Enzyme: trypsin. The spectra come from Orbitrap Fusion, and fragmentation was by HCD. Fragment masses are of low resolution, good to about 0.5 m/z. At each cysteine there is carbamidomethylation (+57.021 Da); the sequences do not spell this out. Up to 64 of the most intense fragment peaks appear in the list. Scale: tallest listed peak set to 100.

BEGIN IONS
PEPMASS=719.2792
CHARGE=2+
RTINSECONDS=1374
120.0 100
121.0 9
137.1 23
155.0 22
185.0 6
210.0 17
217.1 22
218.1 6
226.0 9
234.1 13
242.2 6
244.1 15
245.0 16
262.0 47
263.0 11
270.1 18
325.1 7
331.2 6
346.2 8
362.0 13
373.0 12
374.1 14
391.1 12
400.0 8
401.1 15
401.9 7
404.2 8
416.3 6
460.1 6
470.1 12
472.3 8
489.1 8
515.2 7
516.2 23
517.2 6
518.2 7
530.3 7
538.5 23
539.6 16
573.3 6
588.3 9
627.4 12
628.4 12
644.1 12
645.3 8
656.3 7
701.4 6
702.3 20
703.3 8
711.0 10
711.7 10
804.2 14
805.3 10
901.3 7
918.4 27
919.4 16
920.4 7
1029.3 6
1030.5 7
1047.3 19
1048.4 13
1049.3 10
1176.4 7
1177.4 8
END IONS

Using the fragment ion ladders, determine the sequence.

The precursor is at m/z 719.2792, its charge is 2+, and its neutral mass is 1436.544 Da.

y series, C-terminal end first, starting from the mass of water plus a proton (19.018):
y? 155.0: +136.0 = an open gap
y? 270.1: +115.1 = D
y? 401.1: +131.0 = M
y? 516.2: +115.1 = D
y? 644.1: +127.9 = K/Q
y? 804.2: +160.1 = C(+57.02)
y? 918.4: +114.2 = N
y? 1047.3: +128.9 = E
y? 1176.4: +129.1 = E
Last y ion to MH+: 261.2 = tentatively C(+57.02) + T, or F + N, or M(+15.99) + N, order unknown

For the b series, read from the N-terminus and start from a proton (1.007):
b2 262.0: +261.0 = tentatively C(+57.02) + T, or F + N, or M(+15.99) + N, order unknown
b3 391.1: +129.1 = E

These singly charged ions give only part of the sequence: {261.0}EENC(K/Q)DMD{136.0}.

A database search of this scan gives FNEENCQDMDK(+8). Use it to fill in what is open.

FN weighs 261.111, for the gap of 261.0.
K(+8) weighs 136.109, for the gap of 136.0.
Calculated mass 1436.543 Da; observed 1436.544 Da.

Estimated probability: 99%
Peak labels: y1-H2O at 137.1, y1 at 155.0, a2 at 234.1, b2-H2O at 244.1, b2-NH3 at 245.0, b2 at 262.0, y2 at 270.1, b3-H2O at 373.0, b3-NH3 at 374.1, b3 at 391.1, y3 at 401.1, y8-H2O²⁺ at 515.2, y4 at 516.2, y4+i at 517.2, y5 at 644.1, y6 at 804.2, y7-NH3 at 901.3, y7 at 918.4, y7+i at 919.4, y8-H2O at 1029.3, y8 at 1047.3, y8+i at 1048.4, y9 at 1176.4